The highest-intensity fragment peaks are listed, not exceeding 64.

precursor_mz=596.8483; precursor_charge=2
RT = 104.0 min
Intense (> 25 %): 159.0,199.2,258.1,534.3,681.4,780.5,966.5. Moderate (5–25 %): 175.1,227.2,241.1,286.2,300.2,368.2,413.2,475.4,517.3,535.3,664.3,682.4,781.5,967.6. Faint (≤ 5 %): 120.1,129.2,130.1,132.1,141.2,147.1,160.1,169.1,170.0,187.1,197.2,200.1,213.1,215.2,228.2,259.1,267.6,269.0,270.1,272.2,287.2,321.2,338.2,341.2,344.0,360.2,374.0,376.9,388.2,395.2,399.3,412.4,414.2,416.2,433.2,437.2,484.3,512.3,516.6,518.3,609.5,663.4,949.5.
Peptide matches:
#1 LLWVFPVYR, almost certain, 99%
PTMs: none | Elemental formula: C62H89N13O11 | Theoretical neutral mass: 1191.6805 Da | Precursor error: +1.3 ppm | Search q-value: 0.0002 | Neutral mass: 1191.682 Da | Order not shown by the fragments: none
Annotation:
120.1: imm F
159.0: imm W
175.1: y1
199.2: a2
227.2: b2
267.6: y4++
321.2: y2-NH3
338.2: y2
341.2: y5++
413.2: b3
414.2: b3 M+1
437.2: y3
512.3: b4
517.3: y4-NH3
518.3: y4-NH3 M+1
534.3: y4
535.3: y4 M+1
664.3: y5-NH3
681.4: y5
682.4: y5 M+1
780.5: y6
781.5: y6 M+1
966.5: y7
967.6: y7 M+1

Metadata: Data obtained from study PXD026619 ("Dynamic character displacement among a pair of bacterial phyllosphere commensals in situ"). Species in the dataset: Rhizobium sp. Leaf68 and Sphingomonas sp. Leaf257. Proteolytic enzyme: trypsin. Spectra were acquired by HCD fragmentation; the instrument was Orbitrap Fusion. Fragment m/z values are accurate only to about 0.5.